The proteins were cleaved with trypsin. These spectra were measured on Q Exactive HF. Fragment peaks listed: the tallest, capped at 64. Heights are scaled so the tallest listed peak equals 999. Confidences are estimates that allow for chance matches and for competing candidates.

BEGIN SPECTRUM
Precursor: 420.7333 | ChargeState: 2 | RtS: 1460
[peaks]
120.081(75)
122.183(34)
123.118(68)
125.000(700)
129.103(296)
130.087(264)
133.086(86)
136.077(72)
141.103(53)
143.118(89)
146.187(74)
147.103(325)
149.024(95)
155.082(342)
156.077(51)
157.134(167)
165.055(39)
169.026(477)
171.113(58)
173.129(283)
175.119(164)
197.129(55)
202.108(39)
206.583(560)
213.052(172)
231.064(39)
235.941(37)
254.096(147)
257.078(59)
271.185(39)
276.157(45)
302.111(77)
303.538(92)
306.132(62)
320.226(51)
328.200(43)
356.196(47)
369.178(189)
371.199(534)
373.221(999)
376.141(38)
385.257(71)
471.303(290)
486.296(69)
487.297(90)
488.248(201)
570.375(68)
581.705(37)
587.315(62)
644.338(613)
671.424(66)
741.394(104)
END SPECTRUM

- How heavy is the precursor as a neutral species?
  A neutral mass of 839.452 Da follows from (m/z − 1.00728) × 2.

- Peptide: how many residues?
  Residues: 8.

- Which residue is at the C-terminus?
  The residue is arginine (R).

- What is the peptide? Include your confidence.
  VPGVDPTR
Chance of being right: 99%

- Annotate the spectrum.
  m/z 373.221: y3
m/z 644.338: y6
m/z 371.199: y7^2+
m/z 488.248: y4
m/z 369.178: internal-PGVD
m/z 175.119: y1
m/z 741.394: y7
m/z 587.315: y5
m/z 197.129: b2
m/z 356.196: y3-NH3